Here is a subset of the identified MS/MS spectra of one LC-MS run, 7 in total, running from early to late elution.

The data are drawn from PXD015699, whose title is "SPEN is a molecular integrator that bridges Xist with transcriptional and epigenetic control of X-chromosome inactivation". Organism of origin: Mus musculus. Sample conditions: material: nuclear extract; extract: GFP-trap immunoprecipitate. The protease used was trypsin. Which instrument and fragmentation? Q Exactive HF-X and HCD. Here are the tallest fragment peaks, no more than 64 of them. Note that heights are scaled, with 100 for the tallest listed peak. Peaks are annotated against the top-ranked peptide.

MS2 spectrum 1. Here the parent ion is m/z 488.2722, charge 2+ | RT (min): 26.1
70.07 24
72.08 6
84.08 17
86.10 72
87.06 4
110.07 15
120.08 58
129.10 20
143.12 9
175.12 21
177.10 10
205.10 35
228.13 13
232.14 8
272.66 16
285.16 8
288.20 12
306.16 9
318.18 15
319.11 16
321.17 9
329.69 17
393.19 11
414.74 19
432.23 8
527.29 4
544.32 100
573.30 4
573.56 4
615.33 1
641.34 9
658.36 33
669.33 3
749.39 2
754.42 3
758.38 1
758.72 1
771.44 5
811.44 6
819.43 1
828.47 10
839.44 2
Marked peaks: 544.32 -> y5 | 86.10 -> imm(L/I) | 120.08 -> imm(F) | 205.10 -> b2 | 658.36 -> y6 | 70.07 -> imm(P) | 175.12 -> y1 | 414.74 -> y8++ | 329.69 -> y6++ | 84.08 -> imm(K-NH3) | 272.66 -> y5++ | 318.18 -> b3 | 228.13 -> LN internal | 177.10 -> a2 | 828.47 -> y8 | 641.34 -> y6-NH3 | 321.17 -> y6-NH3++ | 285.16 -> GLN internal | 432.23 -> b4 | 232.14 -> y2 | 811.44 -> y8-NH3 | 771.44 -> y7 | 527.29 -> y5-NH3 | 87.06 -> imm(N) | 754.42 -> y7-NH3
Rank 1: FGLNPSKGR
Confidence: 99%
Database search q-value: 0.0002 | Protein match: DNA replication licensing factor MCM5 (Mcm5, P49718)

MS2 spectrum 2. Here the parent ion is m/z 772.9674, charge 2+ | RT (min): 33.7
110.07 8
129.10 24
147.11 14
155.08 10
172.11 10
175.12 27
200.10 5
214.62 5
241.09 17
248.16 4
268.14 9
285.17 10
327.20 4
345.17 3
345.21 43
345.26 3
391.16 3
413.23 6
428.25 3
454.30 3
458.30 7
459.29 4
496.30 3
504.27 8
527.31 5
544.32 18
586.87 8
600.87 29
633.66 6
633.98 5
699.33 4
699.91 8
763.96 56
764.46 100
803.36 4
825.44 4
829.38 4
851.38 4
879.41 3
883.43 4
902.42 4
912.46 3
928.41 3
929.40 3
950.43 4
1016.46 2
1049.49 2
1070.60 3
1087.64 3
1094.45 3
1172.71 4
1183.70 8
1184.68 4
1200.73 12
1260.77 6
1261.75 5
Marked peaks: 764.46 -> p-NH3++ | 763.96 -> p-H2O++ | 345.21 -> y3 | 600.87 -> b10++ | 129.10 -> y1-H2O | 544.32 -> b9++ | 147.11 -> y1 | 1200.73 -> b10 | 285.17 -> b2 | 268.14 -> b2-NH3 | 699.91 -> b12++ | 1183.70 -> b10-NH3 | 458.30 -> y4 | 1260.77 -> y11 | 248.16 -> y2 | 327.20 -> y3-H2O | 1087.64 -> b9
Rank 1: QRPRPEPLIIPTK
Confidence: 90%
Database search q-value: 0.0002 | Protein match: Mitotic deacetylase associated SANT domain protein (Mideas, E9Q2I4)

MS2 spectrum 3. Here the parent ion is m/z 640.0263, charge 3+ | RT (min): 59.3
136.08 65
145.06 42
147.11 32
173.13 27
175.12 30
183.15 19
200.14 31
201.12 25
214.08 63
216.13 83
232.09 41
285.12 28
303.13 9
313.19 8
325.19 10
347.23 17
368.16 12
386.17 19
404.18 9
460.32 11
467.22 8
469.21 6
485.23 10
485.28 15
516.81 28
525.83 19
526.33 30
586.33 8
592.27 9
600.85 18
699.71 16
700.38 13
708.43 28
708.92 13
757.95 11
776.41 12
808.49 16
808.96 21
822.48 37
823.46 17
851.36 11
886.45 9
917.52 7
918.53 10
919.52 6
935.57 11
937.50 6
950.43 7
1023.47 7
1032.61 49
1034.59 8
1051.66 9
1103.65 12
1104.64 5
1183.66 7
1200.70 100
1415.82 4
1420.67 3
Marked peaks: 1200.70 -> y11 | 216.13 -> SK internal | 214.08 -> b3-H2O | 1032.61 -> y9 | 145.06 -> b2 | 232.09 -> b3 | 822.48 -> y7 | 147.11 -> y1 | 708.43 -> y6 | 516.81 -> y9++ | 285.12 -> b4-H2O | 173.13 -> TV-CO internal | 201.12 -> TV internal | 386.17 -> b5-H2O | 600.85 -> y11++ | 347.23 -> y3 | 1103.65 -> y10 | 757.95 -> y14++ | 460.32 -> y4 | 935.57 -> y8 | 325.19 -> PLN internal | 918.53 -> y8-NH3 | 303.13 -> b4 | 404.18 -> b5 | 313.19 -> SKP internal | 1183.66 -> y11-NH3 | 1415.82 -> y13
Rank 1: SGSATVSKPAPLNTFLSIK
Confidence: 99%
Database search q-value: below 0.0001 | Protein match: Zinc finger protein 318 (Znf318, Q99PP2)

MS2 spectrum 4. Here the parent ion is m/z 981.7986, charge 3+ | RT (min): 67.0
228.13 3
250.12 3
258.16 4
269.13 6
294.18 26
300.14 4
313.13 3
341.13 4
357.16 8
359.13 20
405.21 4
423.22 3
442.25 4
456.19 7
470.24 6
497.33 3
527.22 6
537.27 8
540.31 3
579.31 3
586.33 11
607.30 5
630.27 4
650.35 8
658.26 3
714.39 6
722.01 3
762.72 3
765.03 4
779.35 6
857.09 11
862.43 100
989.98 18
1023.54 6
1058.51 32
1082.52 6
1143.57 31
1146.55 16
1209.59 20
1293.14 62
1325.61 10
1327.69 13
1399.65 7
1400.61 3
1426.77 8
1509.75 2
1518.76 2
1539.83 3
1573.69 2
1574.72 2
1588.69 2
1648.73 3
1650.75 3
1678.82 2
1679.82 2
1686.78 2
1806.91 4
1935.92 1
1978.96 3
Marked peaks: 862.43 -> y22+++ | 1293.14 -> y22++ | 1058.51 -> y17++ | 1143.57 -> y19++ | 294.18 -> y2 | 359.13 -> b3 | 989.98 -> y16++ | 1325.61 -> b23++ | 357.16 -> PAMG internal | 650.35 -> y5 | 537.27 -> y4 | 456.19 -> b4 | 527.22 -> b5 | 470.24 -> PAMGI internal | 607.30 -> PAMGIH internal | 405.21 -> y3-H2O | 300.14 -> PAM internal | 341.13 -> b3-H2O | 630.27 -> a6 | 1806.91 -> y14 | 423.22 -> y3 | 658.26 -> b6 | 228.13 -> LN internal | 1978.96 -> y16 | 1679.82 -> y13 isotope | 1678.82 -> y13
Rank 1: DGWPAMGIHGDKSQQERDWVLNEFK
Confidence: 99%
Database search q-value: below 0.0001 | Protein match: Probable ATP-dependent RNA helicase DDX5 (Ddx5, Q61656)

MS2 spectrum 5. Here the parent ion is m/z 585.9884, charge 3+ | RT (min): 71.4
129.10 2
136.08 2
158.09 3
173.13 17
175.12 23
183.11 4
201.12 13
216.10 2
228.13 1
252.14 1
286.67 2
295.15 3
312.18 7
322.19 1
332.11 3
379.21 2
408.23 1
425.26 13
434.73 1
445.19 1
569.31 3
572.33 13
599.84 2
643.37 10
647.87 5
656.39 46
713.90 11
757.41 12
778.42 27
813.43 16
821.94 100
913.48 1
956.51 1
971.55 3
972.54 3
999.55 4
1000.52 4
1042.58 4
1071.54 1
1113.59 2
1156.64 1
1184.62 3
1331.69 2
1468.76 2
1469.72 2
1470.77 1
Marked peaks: 821.94 -> y14++ | 656.39 -> y11++ | 778.42 -> y13++ | 175.12 -> y1 | 173.13 -> a2 | 813.43 -> y14-NH3++ | 572.33 -> y4 | 201.12 -> b2 | 425.26 -> y3 | 757.41 -> y6 | 713.90 -> y12++ | 643.37 -> y5 | 312.18 -> y2 | 647.87 -> y11-NH3++ | 999.55 -> b9 | 183.11 -> b2-H2O | 1042.58 -> y9 | 332.11 -> SED internal | 971.55 -> y8 | 158.09 -> y1-NH3 | 295.15 -> y2-NH3 | 1184.62 -> b11 | 599.84 -> y10++ | 1113.59 -> b10 | 286.67 -> y4++ | 1331.69 -> b12 | 379.21 -> y6++ | 434.73 -> b8-H2O++ | 322.19 -> y5++ | 228.13 -> LN internal | 1156.64 -> a11 | 408.23 -> y3-NH3 | 445.19 -> b4
Rank 1: ISEDLRATLNAFLHR
Confidence: 99%
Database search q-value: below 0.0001 | Protein match: ATPase family AAA domain-containing protein 3A (Atad3a, Q925I1)

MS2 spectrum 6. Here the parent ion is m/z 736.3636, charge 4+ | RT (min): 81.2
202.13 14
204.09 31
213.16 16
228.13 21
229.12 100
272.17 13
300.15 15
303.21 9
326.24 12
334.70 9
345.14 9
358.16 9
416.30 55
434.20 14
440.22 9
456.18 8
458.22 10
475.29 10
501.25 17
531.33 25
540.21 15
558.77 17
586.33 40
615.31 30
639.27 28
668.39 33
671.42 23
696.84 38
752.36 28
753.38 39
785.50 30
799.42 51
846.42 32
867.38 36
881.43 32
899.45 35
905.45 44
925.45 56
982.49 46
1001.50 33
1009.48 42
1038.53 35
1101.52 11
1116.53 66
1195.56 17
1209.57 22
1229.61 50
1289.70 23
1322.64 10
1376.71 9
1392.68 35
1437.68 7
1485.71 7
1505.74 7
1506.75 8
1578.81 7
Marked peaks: 229.12 -> b2 | 1116.53 -> y9 | 925.45 -> y16++ | 416.30 -> y3 | 799.42 -> y6 | 1229.61 -> y10 | 905.45 -> y24+++ | 753.38 -> y12++ | 696.84 -> y11++ | 867.38 -> b8 | 1038.53 -> y18++ | 1392.68 -> y11 | 1001.50 -> y8 | 668.39 -> y5 | 846.42 -> y14++ | 615.31 -> y10++ | 531.33 -> y4 | 501.25 -> y8++ | 558.77 -> y9++ | 213.16 -> VI internal | 300.15 -> GEL internal | 434.20 -> b8++ | 326.24 -> VIL internal | 303.21 -> y2 | 345.14 -> GTGE internal | 358.16 -> b3 | 334.70 -> y5++ | 1437.68 -> b14
Rank 1: VEESGEHVILGTGELYLDCVMHDLRK
Confidence: 99%
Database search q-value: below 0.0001 | Protein match: 116 kDa U5 small nuclear ribonucleoprotein component (Eftud2, O08810)

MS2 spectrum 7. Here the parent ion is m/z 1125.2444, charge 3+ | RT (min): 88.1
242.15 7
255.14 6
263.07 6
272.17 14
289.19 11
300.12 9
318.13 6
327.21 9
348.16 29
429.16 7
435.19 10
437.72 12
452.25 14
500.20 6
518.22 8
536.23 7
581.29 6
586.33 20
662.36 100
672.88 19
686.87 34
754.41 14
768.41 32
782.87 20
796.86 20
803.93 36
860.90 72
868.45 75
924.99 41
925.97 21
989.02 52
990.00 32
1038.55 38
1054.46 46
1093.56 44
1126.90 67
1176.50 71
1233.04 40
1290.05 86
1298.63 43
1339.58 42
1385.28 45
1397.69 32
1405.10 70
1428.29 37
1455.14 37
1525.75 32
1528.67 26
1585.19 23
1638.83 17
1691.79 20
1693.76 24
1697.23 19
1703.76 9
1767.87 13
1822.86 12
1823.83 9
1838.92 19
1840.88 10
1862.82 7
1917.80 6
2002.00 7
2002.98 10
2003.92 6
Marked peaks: 868.45 -> b17++ | 989.02 -> b19++ | 1298.63 -> y11 | 924.99 -> b18++ | 1038.55 -> b20++ | 803.93 -> b16++ | 686.87 -> b14++ | 768.41 -> b15++ | 1397.69 -> y12 | 1525.75 -> y13 | 1838.92 -> y16 | 1638.83 -> y14 | 452.25 -> y4 | 1767.87 -> y15 | 289.19 -> y3 | 435.19 -> EYAA internal | 327.21 -> b3 | 242.15 -> LGA internal | 581.29 -> y5
Rank 1: RGLPQLGTLGAGNHYAEIQVVDEIFNEYAAK
Confidence: 90%
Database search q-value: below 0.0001 | Protein match: RNA-splicing ligase RtcB homolog (Rtcb, Q99LF4)